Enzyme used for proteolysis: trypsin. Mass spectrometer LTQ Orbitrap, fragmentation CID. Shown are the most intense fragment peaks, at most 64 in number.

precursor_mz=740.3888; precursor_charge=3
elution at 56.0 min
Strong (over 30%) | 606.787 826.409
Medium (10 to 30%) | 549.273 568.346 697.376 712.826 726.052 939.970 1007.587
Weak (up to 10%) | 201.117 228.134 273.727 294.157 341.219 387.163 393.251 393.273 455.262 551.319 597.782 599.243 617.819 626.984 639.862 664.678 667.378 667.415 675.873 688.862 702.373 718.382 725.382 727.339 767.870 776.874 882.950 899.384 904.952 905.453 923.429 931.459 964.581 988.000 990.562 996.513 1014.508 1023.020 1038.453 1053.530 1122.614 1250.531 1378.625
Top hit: (+43.01)-ALINLVKPDDRDPYYLDR
Reliability: 0.85
Next best: anything else - 0.15
Mods: carbamylation on the N-terminus
Theoretical neutral mass: 2218.1382 Da
Precursor error: +2.9 ppm
Explained intensity: 85%
Cleavages seen: 12 of 17
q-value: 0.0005
Order not fixed by the main ion series: P8-D9, P13-D17
Annotation: y6 (826.41), y8++ (549.27), y9++ (606.79), y11++ (712.83), y12++ (776.87), y14++ (882.95), y15++ (939.97), y15+++ (626.98), y16++ (996.51), y16+++ (664.68), y17+++ (702.37), b2 (228.13), b3 (341.22), b4 (455.26), b5 (568.35), b6 (667.42), b9 (1007.59), b10 (1122.61), b11++ (639.86), b12++ (697.38), b17++ (1023.02), y7-H2O (923.43), y9-H2O++ (597.78), y12-H2O++ (767.87), y15-NH3++ (931.46), y16-NH3++ (988.00), b5-NH3 (551.32), b9-NH3 (990.56), b12-NH3++ (688.86), b17-NH3++ (1014.51), internal DDR (387.16), internal PDDRD (599.24)